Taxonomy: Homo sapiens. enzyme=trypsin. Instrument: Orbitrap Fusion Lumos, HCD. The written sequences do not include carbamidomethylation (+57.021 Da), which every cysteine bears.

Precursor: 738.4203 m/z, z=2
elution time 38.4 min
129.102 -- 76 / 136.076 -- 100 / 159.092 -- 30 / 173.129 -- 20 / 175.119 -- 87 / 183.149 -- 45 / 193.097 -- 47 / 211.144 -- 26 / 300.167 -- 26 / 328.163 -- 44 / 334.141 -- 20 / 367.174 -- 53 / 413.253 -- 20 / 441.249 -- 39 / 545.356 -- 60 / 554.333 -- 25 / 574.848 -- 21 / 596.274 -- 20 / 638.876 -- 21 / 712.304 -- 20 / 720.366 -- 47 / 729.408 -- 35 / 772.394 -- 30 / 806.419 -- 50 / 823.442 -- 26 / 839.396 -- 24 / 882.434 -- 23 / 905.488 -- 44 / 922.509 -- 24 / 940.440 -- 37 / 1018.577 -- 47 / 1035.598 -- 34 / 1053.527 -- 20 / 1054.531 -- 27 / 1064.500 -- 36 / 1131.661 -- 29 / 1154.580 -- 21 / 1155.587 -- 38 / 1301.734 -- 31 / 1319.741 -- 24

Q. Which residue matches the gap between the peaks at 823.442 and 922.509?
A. It works out to 99.067, which fits valine (V) (residue mass 99.068).

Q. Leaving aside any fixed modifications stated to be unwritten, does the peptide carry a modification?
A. No, none to report.

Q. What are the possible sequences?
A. GAAGALLVYDITRR - 0.99

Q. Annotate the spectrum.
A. 136.076 = imm Y | 175.119 = y1 | 545.356 = y4 | 806.419 = y6-NH3 | 1018.577 = y8-NH3 | 328.163 = b5 | 905.488 = y7-NH3 | 441.249 = b6 | 729.408 = precursor-H2O++ | 1035.598 = y8 | 1301.734 = b13 | 1131.661 = y9-NH3 | 300.167 = a5 | 823.442 = y6 | 554.333 = b7 | 922.509 = y7 | 574.848 = y9++ | 638.876 = y11++ | 413.253 = a6

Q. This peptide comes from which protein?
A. Ras-related protein Rab-2A (RAB2A, P61019), residues 78 to 91; it is shared, with other genes numbering 1.

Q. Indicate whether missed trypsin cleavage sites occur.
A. The number of missed sites is 1: after R13.